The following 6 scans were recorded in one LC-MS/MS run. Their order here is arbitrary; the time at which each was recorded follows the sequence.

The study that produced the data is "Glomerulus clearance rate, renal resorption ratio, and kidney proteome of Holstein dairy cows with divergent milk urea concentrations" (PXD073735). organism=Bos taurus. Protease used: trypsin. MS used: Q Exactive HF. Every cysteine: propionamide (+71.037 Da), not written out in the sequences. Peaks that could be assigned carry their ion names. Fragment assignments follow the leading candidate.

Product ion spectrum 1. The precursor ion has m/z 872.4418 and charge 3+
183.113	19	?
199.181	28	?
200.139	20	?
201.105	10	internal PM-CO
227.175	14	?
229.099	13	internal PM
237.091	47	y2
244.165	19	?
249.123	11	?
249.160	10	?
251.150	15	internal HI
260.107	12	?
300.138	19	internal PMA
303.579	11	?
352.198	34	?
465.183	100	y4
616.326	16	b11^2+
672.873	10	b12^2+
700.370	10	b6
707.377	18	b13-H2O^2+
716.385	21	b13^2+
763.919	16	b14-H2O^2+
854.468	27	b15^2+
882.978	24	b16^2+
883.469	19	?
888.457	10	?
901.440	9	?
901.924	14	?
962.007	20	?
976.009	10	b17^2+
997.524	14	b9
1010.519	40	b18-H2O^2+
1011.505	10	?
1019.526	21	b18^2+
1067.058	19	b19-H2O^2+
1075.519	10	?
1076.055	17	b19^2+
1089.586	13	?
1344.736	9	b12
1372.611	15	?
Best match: NTTLNRPLSPHISIYGWSLPMAM[Oxidation] [fairly confident, 85%]; alternatively NTTLNRPLSPHISIYGWSLPM[Oxidation]AM [doubtful, 15%]
Retention time: 87.9 min

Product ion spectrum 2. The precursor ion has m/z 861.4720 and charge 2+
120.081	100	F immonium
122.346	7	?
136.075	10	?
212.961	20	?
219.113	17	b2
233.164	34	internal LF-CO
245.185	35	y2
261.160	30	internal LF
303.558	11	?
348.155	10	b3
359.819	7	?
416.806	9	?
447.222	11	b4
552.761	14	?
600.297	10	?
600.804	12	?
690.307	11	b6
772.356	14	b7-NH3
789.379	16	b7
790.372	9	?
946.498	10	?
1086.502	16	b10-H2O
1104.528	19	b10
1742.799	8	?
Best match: FAEVENVVDTILFLL [confident, 99%]
Retention time: 92.0 min

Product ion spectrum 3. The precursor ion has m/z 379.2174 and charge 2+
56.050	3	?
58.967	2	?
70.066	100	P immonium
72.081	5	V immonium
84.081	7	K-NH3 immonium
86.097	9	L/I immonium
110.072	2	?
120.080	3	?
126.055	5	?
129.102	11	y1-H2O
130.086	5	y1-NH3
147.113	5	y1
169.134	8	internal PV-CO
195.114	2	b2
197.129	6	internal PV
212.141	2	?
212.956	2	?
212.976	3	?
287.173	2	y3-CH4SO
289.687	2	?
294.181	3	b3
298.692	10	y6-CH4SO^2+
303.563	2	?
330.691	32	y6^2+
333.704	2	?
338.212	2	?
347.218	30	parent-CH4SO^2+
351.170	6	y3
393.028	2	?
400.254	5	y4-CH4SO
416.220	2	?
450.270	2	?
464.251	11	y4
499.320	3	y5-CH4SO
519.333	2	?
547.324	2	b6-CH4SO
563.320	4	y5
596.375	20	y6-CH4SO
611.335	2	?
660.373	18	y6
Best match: PPVLGM[Oxidation]K [confident, 99%]
Retention time: 72.6 min

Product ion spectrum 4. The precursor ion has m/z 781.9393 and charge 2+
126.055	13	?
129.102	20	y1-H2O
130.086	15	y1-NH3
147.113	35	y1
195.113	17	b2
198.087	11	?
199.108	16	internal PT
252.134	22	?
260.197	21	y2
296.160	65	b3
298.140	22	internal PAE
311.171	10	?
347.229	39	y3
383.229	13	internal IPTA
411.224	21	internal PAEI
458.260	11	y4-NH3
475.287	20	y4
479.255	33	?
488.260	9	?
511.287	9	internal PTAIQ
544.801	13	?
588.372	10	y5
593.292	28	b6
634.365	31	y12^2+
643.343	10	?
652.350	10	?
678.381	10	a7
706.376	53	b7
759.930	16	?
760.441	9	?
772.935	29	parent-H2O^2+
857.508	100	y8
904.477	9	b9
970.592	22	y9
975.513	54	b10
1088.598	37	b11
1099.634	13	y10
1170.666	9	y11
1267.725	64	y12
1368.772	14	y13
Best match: PPTPAEIPTAIQSLK [confident, 99%]
Retention time: 84.6 min

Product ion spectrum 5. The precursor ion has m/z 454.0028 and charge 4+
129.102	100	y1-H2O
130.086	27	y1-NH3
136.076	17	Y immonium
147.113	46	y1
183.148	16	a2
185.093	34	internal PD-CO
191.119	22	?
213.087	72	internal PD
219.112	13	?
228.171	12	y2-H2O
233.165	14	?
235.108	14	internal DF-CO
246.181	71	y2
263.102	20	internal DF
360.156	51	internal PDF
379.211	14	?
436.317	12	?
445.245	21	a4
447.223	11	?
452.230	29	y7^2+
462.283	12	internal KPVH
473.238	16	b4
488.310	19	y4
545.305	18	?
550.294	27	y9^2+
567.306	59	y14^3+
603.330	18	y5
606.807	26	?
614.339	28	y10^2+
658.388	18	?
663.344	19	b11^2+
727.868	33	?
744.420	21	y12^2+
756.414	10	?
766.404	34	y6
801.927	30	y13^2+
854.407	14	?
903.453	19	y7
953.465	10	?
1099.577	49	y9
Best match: LPDFIKPVHYDLEVK [confident, 99%]
Retention time: 87.3 min

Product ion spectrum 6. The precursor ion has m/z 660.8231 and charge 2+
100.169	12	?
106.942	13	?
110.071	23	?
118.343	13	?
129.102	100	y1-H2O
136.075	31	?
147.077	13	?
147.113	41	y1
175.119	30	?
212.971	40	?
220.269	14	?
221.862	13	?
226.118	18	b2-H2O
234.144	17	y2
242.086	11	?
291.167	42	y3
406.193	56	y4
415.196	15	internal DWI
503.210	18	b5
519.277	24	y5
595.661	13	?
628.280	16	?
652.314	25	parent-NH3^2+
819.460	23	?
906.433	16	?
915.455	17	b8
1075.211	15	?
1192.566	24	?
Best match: KDGSDWILN[Deamidated]GSK [confident, 99%]
Retention time: 51.4 min